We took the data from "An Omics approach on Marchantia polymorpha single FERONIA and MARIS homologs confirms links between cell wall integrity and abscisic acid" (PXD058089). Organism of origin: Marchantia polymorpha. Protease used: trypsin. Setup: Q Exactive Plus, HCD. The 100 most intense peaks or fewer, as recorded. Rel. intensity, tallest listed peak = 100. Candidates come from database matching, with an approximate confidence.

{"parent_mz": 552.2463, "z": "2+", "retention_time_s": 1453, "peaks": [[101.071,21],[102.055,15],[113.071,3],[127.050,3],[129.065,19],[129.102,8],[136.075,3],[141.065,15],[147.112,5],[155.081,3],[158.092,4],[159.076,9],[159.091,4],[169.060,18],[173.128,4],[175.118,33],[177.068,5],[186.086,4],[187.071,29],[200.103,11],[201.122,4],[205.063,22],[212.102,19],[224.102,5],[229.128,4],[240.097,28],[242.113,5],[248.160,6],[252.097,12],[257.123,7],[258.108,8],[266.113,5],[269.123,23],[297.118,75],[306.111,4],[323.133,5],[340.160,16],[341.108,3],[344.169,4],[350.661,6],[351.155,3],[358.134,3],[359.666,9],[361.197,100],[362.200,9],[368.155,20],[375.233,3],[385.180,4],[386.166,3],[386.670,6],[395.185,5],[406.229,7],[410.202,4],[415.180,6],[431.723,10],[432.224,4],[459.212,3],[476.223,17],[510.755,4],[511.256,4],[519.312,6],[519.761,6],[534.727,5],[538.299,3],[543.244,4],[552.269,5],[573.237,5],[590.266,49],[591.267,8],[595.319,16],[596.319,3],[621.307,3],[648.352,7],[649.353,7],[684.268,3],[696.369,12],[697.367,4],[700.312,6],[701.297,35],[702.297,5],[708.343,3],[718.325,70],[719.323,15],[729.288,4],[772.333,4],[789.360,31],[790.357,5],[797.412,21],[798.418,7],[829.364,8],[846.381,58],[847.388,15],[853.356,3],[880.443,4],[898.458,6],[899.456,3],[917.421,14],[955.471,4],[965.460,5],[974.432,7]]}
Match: EGAGAQNDWR
Chance of being right: 0.99
Error: -1.0 ppm | Matched intensity: 69% | Bonds covered: 9 of 9 | From protein: Cytochrome c-552/DMSO reductase-like haem-binding domain-containing protein (AXG93_3833s1230, A0A176VJZ4) | Residues: 217-226 | Residues the ladder does not order: none
Fragment ions: 101.071 (imm. Q); 102.055 (a1); 129.065 (internal GA); 158.092 (y1-NH3); 159.076 (a2); 159.091 (imm. W); 169.060 (b2-H2O); 175.118 (y1); 186.086 (internal GAG); 187.071 (b2); 200.103 (internal AQ); 240.097 (b3-H2O); 257.123 (internal GAQ); 258.108 (b3); 297.118 (b4-H2O); 344.169 (y2-NH3); 350.661 (y5-H2O^2+); 351.155 (y5-NH3^2+); 358.134 (internal QND); 359.666 (y5^2+); 361.197 (y2); 362.200 (y2 iso1); 368.155 (b5-H2O); 386.166 (b5); 386.670 (y6-NH3^2+); 395.185 (y6^2+); 415.180 (y7-NH3^2+); 459.212 (y8^2+); 476.223 (y3); 543.244 (p-H2O^2+); 573.237 (y4-NH3); 590.266 (y4); 591.267 (y4 iso1); 700.312 (y5-H2O); 701.297 (y5-NH3); 702.297 (y5-NH3 iso1); 718.325 (y5); 719.323 (y5 iso1); 772.333 (y6-NH3); 789.360 (y6); 790.357 (y6 iso1); 829.364 (y7-NH3); 846.381 (y7); 847.388 (y7 iso1); 917.421 (y8); 974.432 (y9)